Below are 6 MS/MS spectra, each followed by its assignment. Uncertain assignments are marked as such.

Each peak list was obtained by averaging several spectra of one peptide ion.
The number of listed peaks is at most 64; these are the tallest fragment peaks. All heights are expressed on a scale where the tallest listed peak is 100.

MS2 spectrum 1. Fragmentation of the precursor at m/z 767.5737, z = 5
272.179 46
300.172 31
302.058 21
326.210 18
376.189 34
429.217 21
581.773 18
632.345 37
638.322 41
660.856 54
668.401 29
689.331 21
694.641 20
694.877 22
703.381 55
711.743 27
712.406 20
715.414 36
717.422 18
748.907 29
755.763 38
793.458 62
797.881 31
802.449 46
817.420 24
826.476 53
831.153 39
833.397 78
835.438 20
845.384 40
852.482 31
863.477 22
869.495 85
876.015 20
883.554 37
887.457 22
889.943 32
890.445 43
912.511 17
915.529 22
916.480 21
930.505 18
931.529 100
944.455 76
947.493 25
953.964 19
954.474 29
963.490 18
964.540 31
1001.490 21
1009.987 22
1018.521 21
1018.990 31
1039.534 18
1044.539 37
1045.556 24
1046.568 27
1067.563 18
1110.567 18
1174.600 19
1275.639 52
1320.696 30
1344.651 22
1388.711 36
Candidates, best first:
#1 WLELGLTDEEKQN[+0.9840]QLEQLAEQYDELKHEFEK | 0.70
#2 WLELGLTDEEKQNQLEQ[+0.9840]LAEQYDELKHEFEK | 0.10
The fragments leave the site open.
Ion assignments, assuming the first:
272.179 46 a2
300.172 31 b2
302.058 21 unknown
326.210 18 unknown
376.189 34 unknown
429.217 21 b3
581.773 18 unknown
632.345 37 unknown
638.322 41 unknown
660.856 54 unknown
668.401 29 unknown
689.331 21 y5
694.641 20 unknown
694.877 22 unknown
703.381 55 unknown
711.743 27 unknown
712.406 20 b6
715.414 36 unknown
717.422 18 unknown
748.907 29 unknown
755.763 38 unknown
793.458 62 unknown
797.881 31 y12^2
802.449 46 unknown
817.420 24 y6
826.476 53 unknown
831.153 39 unknown
833.397 78 y13^2
835.438 20 unknown
845.384 40 unknown
852.482 31 unknown
863.477 22 unknown
869.495 85 unknown
876.015 20 unknown
883.554 37 unknown
887.457 22 unknown
889.943 32 y14^2
890.445 43 y14^2 iso1
912.511 17 y7-H2O
915.529 22 unknown
916.480 21 unknown
930.505 18 y7
931.529 100 unknown
944.455 76 unknown
947.493 25 unknown
953.964 19 y15^2
954.474 29 y15^2 iso1
963.490 18 unknown
964.540 31 unknown
1001.490 21 unknown
1009.987 22 y16-NH3^2
1018.521 21 unknown
1018.990 31 unknown
1039.534 18 b9-H2O
1044.539 37 unknown
1045.556 24 unknown
1046.568 27 unknown
1067.563 18 unknown
1110.567 18 unknown
1174.600 19 y9
1275.639 52 unknown
1320.696 30 unknown
1344.651 22 unknown
1388.711 36 unknown

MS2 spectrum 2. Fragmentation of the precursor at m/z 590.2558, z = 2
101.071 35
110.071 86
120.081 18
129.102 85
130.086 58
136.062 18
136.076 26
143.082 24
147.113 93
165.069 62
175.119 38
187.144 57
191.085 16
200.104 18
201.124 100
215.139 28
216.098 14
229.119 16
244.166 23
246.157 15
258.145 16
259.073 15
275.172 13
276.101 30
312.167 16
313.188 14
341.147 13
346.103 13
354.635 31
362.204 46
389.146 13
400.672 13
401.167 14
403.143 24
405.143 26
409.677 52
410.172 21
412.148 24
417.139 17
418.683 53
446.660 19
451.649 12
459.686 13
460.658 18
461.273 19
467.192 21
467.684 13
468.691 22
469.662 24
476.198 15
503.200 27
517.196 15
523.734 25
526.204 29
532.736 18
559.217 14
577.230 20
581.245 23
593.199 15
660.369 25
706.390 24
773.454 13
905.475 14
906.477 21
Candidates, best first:
#1 DIDGHDAASIK with a potassium ion in place of a proton (+37.956 Da) (unlocalised) | 0.99
Ion assignments:
101.071 35 unknown
110.071 86 Imm-H
120.081 18 unknown
129.102 85 y1-H2O
130.086 58 y1-NH3
136.062 18 unknown
136.076 26 unknown
143.082 24 unknown
147.113 93 y1
165.069 62 unknown
175.119 38 unknown
187.144 57 unknown
191.085 16 unknown
200.104 18 unknown
201.124 100 a2
215.139 28 unknown
216.098 14 unknown
229.119 16 b2
244.166 23 unknown
246.157 15 unknown
258.145 16 unknown
259.073 15 unknown
275.172 13 unknown
276.101 30 unknown
312.167 16 unknown
313.188 14 unknown
341.147 13 unknown
346.103 13 b6^2
354.635 31 unknown
362.204 46 unknown
389.146 13 unknown
400.672 13 unknown
401.167 14 b4
403.143 24 unknown
405.143 26 unknown
409.677 52 y8-H2O^2
410.172 21 y8-NH3^2
412.148 24 unknown
417.139 17 b8^2
418.683 53 y8^2
446.660 19 unknown
451.649 12 b9-H2O^2
459.686 13 unknown
460.658 18 b9^2
461.273 19 unknown
467.192 21 y9-H2O^2
467.684 13 y9-NH3^2
468.691 22 unknown
469.662 24 unknown
476.198 15 y9^2
503.200 27 unknown
517.196 15 b10^2
523.734 25 y10-H2O^2
526.204 29 unknown
532.736 18 y10^2
559.217 14 unknown
577.230 20 unknown
581.245 23 parent-H2O^2
593.199 15 unknown
660.369 25 unknown
706.390 24 unknown
773.454 13 unknown
905.475 14 unknown
906.477 21 unknown

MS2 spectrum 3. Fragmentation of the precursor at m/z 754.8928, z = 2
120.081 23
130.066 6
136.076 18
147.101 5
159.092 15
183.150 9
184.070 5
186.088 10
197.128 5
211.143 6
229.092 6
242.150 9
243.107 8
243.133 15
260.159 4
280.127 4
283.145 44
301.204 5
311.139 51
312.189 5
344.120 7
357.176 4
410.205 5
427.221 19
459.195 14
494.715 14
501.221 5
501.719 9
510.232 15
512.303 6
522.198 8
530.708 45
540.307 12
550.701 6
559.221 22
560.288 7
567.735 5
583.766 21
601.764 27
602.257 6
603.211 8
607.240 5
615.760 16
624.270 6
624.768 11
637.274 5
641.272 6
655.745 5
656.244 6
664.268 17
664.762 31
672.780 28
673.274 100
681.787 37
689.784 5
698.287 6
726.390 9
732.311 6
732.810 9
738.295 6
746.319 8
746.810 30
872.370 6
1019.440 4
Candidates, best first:
#1 YFVPITDLWGGQL | 0.90
Elemental formula: C74H105N15O19
Theoretical neutral mass: 1507.7711 Da
Matched intensity: 28%
Ion assignments:
120.081 23 Imm-F
130.066 6 unknown
136.076 18 Imm-Y
147.101 5 unknown
159.092 15 Imm-W
183.150 9 unknown
184.070 5 unknown
186.088 10 unknown
197.128 5 unknown
211.143 6 unknown
229.092 6 unknown
242.150 9 y2-H2O
243.107 8 internal GGQ
243.133 15 y2-NH3
260.159 4 y2
280.127 4 unknown
283.145 44 a2
301.204 5 unknown
311.139 51 b2
312.189 5 internal PIT
344.120 7 unknown
357.176 4 y4-NH3
410.205 5 b3
427.221 19 internal PITD
459.195 14 unknown
494.715 14 unknown
501.221 5 unknown
501.719 9 unknown
510.232 15 unknown
512.303 6 unknown
522.198 8 unknown
530.708 45 unknown
540.307 12 internal PITDL
550.701 6 unknown
559.221 22 unknown
560.288 7 y5
567.735 5 unknown
583.766 21 unknown
601.764 27 unknown
602.257 6 unknown
603.211 8 unknown
607.240 5 unknown
615.760 16 unknown
624.270 6 unknown
624.768 11 unknown
637.274 5 unknown
641.272 6 unknown
655.745 5 unknown
656.244 6 unknown
664.268 17 unknown
664.762 31 unknown
672.780 28 unknown
673.274 100 unknown
681.787 37 unknown
689.784 5 unknown
698.287 6 unknown
726.390 9 internal PITDLW
732.311 6 unknown
732.810 9 unknown
738.295 6 unknown
746.319 8 unknown
746.810 30 unknown
872.370 6 unknown
1019.440 4 unknown

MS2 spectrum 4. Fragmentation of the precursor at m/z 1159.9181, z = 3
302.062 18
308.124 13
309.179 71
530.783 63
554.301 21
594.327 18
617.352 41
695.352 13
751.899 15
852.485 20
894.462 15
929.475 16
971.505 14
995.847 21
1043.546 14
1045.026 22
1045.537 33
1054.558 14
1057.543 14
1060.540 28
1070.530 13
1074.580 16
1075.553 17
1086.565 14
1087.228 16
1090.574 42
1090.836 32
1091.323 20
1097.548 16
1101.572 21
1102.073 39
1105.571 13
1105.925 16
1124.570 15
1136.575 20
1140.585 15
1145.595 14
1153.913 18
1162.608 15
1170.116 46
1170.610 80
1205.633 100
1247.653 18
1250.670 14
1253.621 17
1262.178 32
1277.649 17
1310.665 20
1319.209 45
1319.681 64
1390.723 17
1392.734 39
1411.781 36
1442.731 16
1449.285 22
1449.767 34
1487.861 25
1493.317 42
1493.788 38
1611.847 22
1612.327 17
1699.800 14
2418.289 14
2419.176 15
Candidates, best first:
#1 YGSWSLFNIAHLNELTEIITDSQLDGQTRR | 0.90
Elemental formula: C153H237N43O50
Theoretical neutral mass: 3476.7324 Da
Matched intensity: 53%
Ion assignments:
302.062 18 unknown
308.124 13 b3
309.179 71 y5^2
530.783 63 y9^2
554.301 21 unknown
594.327 18 unknown
617.352 41 y5
695.352 13 b12^2
751.899 15 y13^2
852.485 20 unknown
894.462 15 unknown
929.475 16 unknown
971.505 14 unknown
995.847 21 unknown
1043.546 14 y9-NH3
1045.026 22 b18^2
1045.537 33 b18^2 iso1
1054.558 14 unknown
1057.543 14 y27^3
1060.540 28 y9
1070.530 13 unknown
1074.580 16 unknown
1075.553 17 unknown
1086.565 14 y28^3
1087.228 16 unknown
1090.574 42 unknown
1090.836 32 unknown
1091.323 20 unknown
1097.548 16 unknown
1101.572 21 b19^2
1102.073 39 b19^2 iso1
1105.571 13 y29^3
1105.925 16 unknown
1124.570 15 unknown
1136.575 20 unknown
1140.585 15 unknown
1145.595 14 unknown
1153.913 18 parent-H2O^3
1162.608 15 unknown
1170.116 46 y20^2
1170.610 80 y20^2 iso1
1205.633 100 y21^2
1247.653 18 unknown
1250.670 14 unknown
1253.621 17 y22-NH3^2
1262.178 32 y22^2
1277.649 17 unknown
1310.665 20 y23-NH3^2
1319.209 45 y23^2
1319.681 64 unknown
1390.723 17 unknown
1392.734 39 y24^2
1411.781 36 unknown
1442.731 16 unknown
1449.285 22 y25^2
1449.767 34 y25^2 iso1
1487.861 25 unknown
1493.317 42 unknown
1493.788 38 unknown
1611.847 22 unknown
1612.327 17 unknown
1699.800 14 unknown
2418.289 14 b21
2419.176 15 unknown

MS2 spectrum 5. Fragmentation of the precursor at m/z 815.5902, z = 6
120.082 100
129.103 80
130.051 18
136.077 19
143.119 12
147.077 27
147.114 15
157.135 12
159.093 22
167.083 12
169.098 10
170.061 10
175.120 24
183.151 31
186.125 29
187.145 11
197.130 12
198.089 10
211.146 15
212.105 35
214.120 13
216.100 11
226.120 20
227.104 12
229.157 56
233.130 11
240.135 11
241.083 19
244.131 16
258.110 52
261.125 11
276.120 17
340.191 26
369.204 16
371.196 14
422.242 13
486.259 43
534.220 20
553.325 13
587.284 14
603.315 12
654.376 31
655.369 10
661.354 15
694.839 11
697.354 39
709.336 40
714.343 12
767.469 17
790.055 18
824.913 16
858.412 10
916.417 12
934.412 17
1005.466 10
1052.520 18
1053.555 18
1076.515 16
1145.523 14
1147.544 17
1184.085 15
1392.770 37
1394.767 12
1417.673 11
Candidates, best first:
#1 WKM[+15.9949]DGNKQEAALGAGAAHSEALN[+0.9840]FIVN[+0.9840]TILAQKPELSAQLTAIGHR | 0.40
#2 WKM[+15.9949]DGN[+0.9840]KQEAALGAGAAHSEALN[+0.9840]FIVNTILAQKPELSAQLTAIGHR | 0.05
#3 WKM[+15.9949]DGN[+0.9840]KQEAALGAGAAHSEALNFIVN[+0.9840]TILAQKPELSAQLTAIGHR | 0.05
The fragments leave the site open.
Ion assignments, assuming the first:
120.082 100 Imm-F
129.103 80 unknown
130.051 18 unknown
136.077 19 unknown
143.119 12 unknown
147.077 27 unknown
147.114 15 unknown
157.135 12 unknown
159.093 22 Imm-W
167.083 12 unknown
169.098 10 unknown
170.061 10 unknown
175.120 24 y1
183.151 31 unknown
186.125 29 unknown
187.145 11 unknown
197.130 12 unknown
198.089 10 unknown
211.146 15 unknown
212.105 35 unknown
214.120 13 unknown
216.100 11 unknown
226.120 20 unknown
227.104 12 unknown
229.157 56 unknown
233.130 11 y4-NH3^2
240.135 11 unknown
241.083 19 unknown
244.131 16 unknown
258.110 52 unknown
261.125 11 unknown
276.120 17 unknown
340.191 26 internal PEL
369.204 16 y3
371.196 14 unknown
422.242 13 unknown
486.259 43 unknown
534.220 20 unknown
553.325 13 y5
587.284 14 unknown
603.315 12 unknown
654.376 31 y6
655.369 10 y6 iso1
661.354 15 unknown
694.839 11 b12^2
697.354 39 unknown
709.336 40 unknown
714.343 12 b13-H2O^2
767.469 17 y7
790.055 18 b23^3
824.913 16 unknown
858.412 10 b17^2
916.417 12 unknown
934.412 17 unknown
1005.466 10 unknown
1052.520 18 unknown
1053.555 18 unknown
1076.515 16 unknown
1145.523 14 unknown
1147.544 17 unknown
1184.085 15 unknown
1392.770 37 y13
1394.767 12 unknown
1417.673 11 unknown

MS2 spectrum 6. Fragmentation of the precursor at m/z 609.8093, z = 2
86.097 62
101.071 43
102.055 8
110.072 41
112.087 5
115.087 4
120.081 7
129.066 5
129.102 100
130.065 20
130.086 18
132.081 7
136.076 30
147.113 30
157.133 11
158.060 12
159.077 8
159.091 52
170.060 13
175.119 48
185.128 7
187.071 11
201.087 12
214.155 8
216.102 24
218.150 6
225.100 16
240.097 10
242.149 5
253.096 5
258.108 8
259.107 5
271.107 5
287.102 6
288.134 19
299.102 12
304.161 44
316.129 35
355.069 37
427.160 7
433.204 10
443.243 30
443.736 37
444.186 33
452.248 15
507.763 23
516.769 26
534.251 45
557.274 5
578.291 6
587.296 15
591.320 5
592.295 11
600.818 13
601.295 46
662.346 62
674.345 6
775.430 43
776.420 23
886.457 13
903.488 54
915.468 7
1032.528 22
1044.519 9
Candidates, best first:
#1 WEQIKTEER | 0.99
Elemental formula: C53H83N15O18
Theoretical neutral mass: 1217.6041 Da
Matched intensity: 62%
Ion assignments:
86.097 62 Imm-L/I
101.071 43 Imm-Q
102.055 8 Imm-E
110.072 41 unknown
112.087 5 Imm-R-NH3
115.087 4 unknown
120.081 7 unknown
129.066 5 unknown
129.102 100 unknown
130.065 20 unknown
130.086 18 unknown
132.081 7 unknown
136.076 30 unknown
147.113 30 unknown
157.133 11 unknown
158.060 12 unknown
159.077 8 unknown
159.091 52 Imm-W
170.060 13 unknown
175.119 48 y1
185.128 7 unknown
187.071 11 unknown
201.087 12 unknown
214.155 8 internal QI-CO
216.102 24 unknown
218.150 6 unknown
225.100 16 unknown
240.097 10 internal EQ-H2O
242.149 5 internal QI
253.096 5 unknown
258.108 8 internal EQ
259.107 5 unknown
271.107 5 unknown
287.102 6 unknown
288.134 19 a2
299.102 12 unknown
304.161 44 y2
316.129 35 b2
355.069 37 unknown
427.160 7 b3-NH3
433.204 10 y3
443.243 30 y7-H2O^2
443.736 37 y7-NH3^2
444.186 33 b3
452.248 15 y7^2
507.763 23 y8-H2O^2
516.769 26 y8^2
534.251 45 y4
557.274 5 b4
578.291 6 unknown
587.296 15 unknown
591.320 5 unknown
592.295 11 unknown
600.818 13 unknown
601.295 46 parent-NH3^2
662.346 62 y5
674.345 6 unknown
775.430 43 y6
776.420 23 y6 iso1
886.457 13 y7-NH3
903.488 54 y7
915.468 7 unknown
1032.528 22 y8
1044.519 9 unknown

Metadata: The biological source of the sample is Escherichia coli. The peptide ions were fragmented by HCD.